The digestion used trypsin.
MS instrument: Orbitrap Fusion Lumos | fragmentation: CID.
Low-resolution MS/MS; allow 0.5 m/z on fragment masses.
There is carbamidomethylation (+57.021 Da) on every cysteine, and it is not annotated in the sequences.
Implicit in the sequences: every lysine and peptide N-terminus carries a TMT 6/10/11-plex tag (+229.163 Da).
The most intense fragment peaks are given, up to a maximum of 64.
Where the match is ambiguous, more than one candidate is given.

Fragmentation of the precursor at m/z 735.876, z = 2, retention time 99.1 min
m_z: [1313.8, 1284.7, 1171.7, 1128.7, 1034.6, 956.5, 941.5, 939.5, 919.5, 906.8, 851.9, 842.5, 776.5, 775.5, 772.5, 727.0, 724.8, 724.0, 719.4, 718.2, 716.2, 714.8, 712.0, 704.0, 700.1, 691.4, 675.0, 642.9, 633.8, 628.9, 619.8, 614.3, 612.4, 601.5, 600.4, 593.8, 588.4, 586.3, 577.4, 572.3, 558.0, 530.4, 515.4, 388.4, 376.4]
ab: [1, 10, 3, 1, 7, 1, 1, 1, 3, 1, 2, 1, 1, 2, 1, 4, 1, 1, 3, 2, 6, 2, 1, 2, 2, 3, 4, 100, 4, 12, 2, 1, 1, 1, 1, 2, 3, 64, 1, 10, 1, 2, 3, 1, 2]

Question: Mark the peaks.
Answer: 515.4 b3 +IGD; 772.5 b5 +QE; 919.5 b6 +F; 1034.6 b7 +D; 1171.7 b8 +H; 586.3 b8^2; 1284.7 b9 +L; 642.9 b9^2; 691.4 b10^2 +P; 727.0 prec-H2O^2

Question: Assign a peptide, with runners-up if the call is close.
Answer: {"IGDQEFDHLPA": 0.99}